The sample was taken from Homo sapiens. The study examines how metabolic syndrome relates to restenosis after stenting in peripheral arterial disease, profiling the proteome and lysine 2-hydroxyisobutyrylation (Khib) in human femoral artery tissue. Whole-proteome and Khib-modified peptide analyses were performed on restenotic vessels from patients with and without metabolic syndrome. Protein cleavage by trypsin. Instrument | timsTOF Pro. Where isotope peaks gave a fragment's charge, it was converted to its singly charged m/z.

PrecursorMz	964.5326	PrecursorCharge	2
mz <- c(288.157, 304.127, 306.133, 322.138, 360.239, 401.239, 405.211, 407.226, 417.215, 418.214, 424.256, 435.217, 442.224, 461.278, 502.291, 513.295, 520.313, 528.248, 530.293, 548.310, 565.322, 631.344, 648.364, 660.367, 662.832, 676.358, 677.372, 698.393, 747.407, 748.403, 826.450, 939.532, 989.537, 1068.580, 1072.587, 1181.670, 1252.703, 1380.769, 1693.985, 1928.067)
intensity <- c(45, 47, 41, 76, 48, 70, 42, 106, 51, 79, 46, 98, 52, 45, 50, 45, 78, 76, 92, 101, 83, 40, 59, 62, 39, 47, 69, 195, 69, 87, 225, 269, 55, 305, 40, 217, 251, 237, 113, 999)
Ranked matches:
1) FSSLLQALEIQHTTALR | 99%
Chemical formula: C86H142N24O26 | Precursor mass error: -1.1 ppm | Bond coverage: 10 of 16 | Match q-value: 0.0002 | Protein match: E3 ubiquitin-protein ligase TRIM65 (TRIM65, Q6PJ69) | Protein's organism: Homo sapiens | Measured neutral mass: 1927.051 Da
Labelled peaks: 288.157 is internal SSL; 304.127 is b3-H2O+; 322.138 is b3+; 401.239 is internal SSLL; 417.215 is b4-H2O+; 435.217 is b4+; 520.313 is a5+; 530.293 is b5-H2O+; 548.310 is b5+; 676.358 is b6+; 698.393 is y6+; 747.407 is b7+; 826.450 is y7+; 939.532 is y8+; 989.537 is b9+; 1068.580 is y9+; 1181.670 is y10+; 1252.703 is y11+; 1380.769 is y12+; 1693.985 is y15+; 1928.067 is p+